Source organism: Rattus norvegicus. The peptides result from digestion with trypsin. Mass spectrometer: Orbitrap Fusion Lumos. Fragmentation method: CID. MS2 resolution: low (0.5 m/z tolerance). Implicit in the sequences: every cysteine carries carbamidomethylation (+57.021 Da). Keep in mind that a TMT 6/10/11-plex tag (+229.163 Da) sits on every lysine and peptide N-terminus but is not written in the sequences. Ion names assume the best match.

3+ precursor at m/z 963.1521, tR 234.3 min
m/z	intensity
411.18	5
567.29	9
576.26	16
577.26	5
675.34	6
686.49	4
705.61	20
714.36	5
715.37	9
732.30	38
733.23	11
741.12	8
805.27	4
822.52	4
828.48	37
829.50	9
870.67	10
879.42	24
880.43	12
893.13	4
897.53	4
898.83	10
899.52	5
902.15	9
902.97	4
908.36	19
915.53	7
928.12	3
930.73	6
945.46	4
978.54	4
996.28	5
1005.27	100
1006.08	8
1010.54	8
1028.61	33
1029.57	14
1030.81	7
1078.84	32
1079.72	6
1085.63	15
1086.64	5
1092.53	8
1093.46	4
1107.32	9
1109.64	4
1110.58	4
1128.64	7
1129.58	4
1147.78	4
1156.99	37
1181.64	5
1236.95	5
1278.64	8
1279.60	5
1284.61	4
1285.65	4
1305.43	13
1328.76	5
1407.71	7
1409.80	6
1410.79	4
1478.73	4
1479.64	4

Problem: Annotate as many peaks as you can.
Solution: y4 (576.26) | y5 (675.34) | y6 (732.30) | y7 (879.42) | y8 (978.54) | y9 (1092.53) | y11 (1278.64) | y12 (1407.71) | y13 (1478.73) | y16²⁺ (902.15) | b4 (715.37) | b5 (828.48) | b6 (915.53) | b7 (1028.61) | b8 (1085.63) | b11 (1409.80) | b11²⁺ (705.61) | b12²⁺ (741.12) | b15²⁺ (898.83) | b17²⁺ (1005.27) | b18²⁺ (1078.84) | b19²⁺ (1107.32) | b20²⁺ (1156.99) | b22²⁺ (1305.43) | y6-H2O (714.36) | b6-H2O (897.53) | b7-H2O (1010.54) | b20-H2O²⁺ (1147.78) | y4 isotope (577.26) | y6 isotope (733.23) | b5 isotope (829.50) | y7 isotope (880.43) | b7 isotope (1029.57) | b8 isotope (1086.64) | y9 isotope (1093.46) | y11 isotope (1279.60) | b11 isotope (1410.79) | y13 isotope (1479.64)

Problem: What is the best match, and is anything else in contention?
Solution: EEQVISLGPQVAEGENVFGVCHIF (confidence 99%)

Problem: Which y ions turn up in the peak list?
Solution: y4, y5, y6, y7, y8, y9, y11, y12, y13 and y16.

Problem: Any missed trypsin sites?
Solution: No missed sites.